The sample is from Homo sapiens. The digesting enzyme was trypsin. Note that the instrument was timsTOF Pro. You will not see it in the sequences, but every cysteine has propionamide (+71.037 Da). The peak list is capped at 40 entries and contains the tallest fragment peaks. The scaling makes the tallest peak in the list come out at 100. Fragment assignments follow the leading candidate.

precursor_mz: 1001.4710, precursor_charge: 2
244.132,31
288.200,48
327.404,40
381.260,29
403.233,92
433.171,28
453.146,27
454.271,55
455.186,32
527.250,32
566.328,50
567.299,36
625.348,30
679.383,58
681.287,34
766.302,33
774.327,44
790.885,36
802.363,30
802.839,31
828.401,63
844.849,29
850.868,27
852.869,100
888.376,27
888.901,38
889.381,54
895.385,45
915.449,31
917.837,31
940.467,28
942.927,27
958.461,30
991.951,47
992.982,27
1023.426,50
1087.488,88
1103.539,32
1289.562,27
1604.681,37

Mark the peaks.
[(288.20, "y2"), (403.23, "y3"), (566.33, "b6-H2O"), (679.38, "y5"), (828.40, "b8"), (852.87, "y14++"), (888.38, "y15++"), (915.45, "b9"), (1087.49, "y8"), (1289.56, "y10")]

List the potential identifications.
LLATGQEDSSCM[Oxidation]LYDIR
Posterior probability: 0.99

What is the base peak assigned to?
It is y14++ at m/z 852.869: the last 14 residues (TGQEDSSCMLYDIR), charge 2+.

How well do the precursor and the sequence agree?
Against the calculated m/z of 1001.4664, the error is +4.6 ppm.